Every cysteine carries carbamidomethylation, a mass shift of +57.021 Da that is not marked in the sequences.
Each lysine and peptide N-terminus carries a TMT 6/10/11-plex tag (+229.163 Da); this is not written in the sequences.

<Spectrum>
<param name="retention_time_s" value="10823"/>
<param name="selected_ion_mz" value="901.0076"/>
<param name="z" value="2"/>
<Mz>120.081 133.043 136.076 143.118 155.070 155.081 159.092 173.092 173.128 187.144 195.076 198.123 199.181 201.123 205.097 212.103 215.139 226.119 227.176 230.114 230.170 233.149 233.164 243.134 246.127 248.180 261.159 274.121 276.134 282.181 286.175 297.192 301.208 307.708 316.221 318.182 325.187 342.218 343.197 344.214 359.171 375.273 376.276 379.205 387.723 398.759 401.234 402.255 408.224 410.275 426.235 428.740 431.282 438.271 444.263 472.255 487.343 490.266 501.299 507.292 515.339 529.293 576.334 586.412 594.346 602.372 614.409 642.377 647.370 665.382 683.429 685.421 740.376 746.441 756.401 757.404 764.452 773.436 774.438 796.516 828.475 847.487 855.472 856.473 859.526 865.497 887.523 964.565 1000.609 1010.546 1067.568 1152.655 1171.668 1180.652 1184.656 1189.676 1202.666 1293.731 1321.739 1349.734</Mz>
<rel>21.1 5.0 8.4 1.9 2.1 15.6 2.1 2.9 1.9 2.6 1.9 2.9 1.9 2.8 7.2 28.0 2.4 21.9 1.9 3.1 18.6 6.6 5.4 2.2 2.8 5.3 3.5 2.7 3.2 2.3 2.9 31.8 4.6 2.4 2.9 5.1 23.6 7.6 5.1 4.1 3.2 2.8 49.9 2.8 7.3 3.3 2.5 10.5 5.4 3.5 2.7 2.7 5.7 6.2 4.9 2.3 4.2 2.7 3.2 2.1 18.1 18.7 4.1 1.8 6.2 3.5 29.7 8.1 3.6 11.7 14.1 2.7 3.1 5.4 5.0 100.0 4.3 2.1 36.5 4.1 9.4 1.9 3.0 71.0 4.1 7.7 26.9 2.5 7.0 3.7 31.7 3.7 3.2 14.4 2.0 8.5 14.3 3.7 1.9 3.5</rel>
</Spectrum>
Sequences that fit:
* NGQIDVPGGILFGATI (near certain)
Modified residues: only the fixed ones; Molecular formula: C79[13C]4H134N19[15N]O24; Error: +1.2 ppm; Explained intensity: 45%; Cleavages seen: 11 of 15; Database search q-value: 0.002; Protein: Complement decay-accelerating factor (CD55, P08174); Location: 171-186; Measured neutral mass: 1800.001 Da; Residues the ladder does not order: P7-G8, F12-A14, T15-I16
Fragment matches: 120.08 = immonium F; 212.10 = int(PGG); 215.14 = y2-H2O; 230.11 = int(GAT); 230.17 = whole tag; 233.15 = y2; 276.13 = int(FGA); 286.18 = y3-H2O; 316.22 = a1; 318.18 = int(LFG); 325.19 = int(PGGI); 343.20 = y4-H2O; 344.21 = b1; 401.23 = b2; 438.27 = int(PGGIL); 490.27 = y5-H2O; 501.30 = a3; 529.29 = b3; 642.38 = b4; 740.38 = b5-NH3; 757.40 = b5; 828.48 = a6; 856.47 = b6; 1010.55 = b8; 1067.57 = b9; 1152.66 = a10; 1180.65 = b10; 1293.73 = b11

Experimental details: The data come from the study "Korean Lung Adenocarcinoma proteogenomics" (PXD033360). Organism of origin: Homo sapiens. Conditions of this sample: material: lung tissue; clinical group: never-smoker lung adenocarcinoma without EGFR or ALK alteration; extract: tryptic peptides, high-pH reversed-phase fraction, global proteome; fraction: 4. Digestion: trypsin. Measured on Q Exactive (HCD).